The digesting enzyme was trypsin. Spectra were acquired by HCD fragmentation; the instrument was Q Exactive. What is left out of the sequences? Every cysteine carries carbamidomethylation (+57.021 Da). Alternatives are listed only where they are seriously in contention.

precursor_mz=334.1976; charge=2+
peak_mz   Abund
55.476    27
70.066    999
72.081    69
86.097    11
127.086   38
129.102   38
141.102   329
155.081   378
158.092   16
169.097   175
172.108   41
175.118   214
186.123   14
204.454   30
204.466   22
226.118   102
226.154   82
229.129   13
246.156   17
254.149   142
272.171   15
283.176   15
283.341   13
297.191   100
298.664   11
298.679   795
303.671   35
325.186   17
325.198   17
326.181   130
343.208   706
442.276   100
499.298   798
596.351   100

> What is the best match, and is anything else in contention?
APGVPAR [99%]

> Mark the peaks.
immonium P (70.066), immonium V (72.081), int PG-CO (127.086), a2+ (141.102), int PG (155.081), y1-NH3+ (158.092), b2+ (169.097), y1+ (175.118), b3+ (226.118), y2-NH3+ (229.129), y2+ (246.156), int PGV (254.149), a4+ (297.191), y6++ (298.679), b4+ (325.186), y3-H2O+ (325.198), y3-NH3+ (326.181), y3+ (343.208), y4+ (442.276), y5+ (499.298), y6+ (596.351)

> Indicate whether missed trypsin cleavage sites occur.
It has none.

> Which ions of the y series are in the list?
y1, y2, y3, y4, y5 and y6.

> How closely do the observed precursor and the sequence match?
The computed m/z is 334.1979; the error is therefore -1.0 ppm.